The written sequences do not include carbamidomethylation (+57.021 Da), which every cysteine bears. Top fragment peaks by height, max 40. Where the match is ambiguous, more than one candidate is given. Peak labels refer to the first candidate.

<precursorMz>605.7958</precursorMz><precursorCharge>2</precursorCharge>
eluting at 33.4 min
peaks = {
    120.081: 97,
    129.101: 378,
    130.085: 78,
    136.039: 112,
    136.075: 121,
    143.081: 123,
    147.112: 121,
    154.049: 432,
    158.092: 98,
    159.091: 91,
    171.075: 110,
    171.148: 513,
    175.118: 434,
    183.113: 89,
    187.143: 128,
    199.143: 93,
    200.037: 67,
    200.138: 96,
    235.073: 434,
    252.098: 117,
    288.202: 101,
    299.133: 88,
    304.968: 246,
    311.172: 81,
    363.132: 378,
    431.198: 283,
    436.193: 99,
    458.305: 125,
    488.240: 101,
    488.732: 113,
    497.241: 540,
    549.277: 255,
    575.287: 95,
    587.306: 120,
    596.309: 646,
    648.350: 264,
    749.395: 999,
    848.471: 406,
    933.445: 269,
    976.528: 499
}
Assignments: 158.092 = y1-NH3; 171.075 = b2-CH4SO; 175.118 = y1; 235.073 = b2; 299.133 = b3-CH4SO; 363.132 = b3; 436.193 = y3; 549.277 = y4; 648.350 = y5; 749.395 = y6; 848.471 = y7; 976.528 = y8
Proposed peptide: SM[Oxidation]QVTVLTCR [99%]
Mods: oxidation on M2; Formula: C48H87N15O17S2; Monoisotopic mass: 1209.5846 Da; Mass error: -6.2 ppm; Share of listed intensity explained: 43%; Backbone bonds with an ion: 7 of 9; Source protein: Proteasome assembly chaperone 1 (Psmg1, Q9JK23); Protein positions: 162-171; Species: Mus musculus; Precursor neutral mass: 1209.577 Da; Order not shown by the fragments: S1-M2, T8-C9

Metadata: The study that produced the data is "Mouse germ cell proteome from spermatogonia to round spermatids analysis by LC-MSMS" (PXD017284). Sampled organism(s): Mus musculus. The proteins had been digested by trypsin. Data were collected with HCD fragmentation on Q Exactive HF.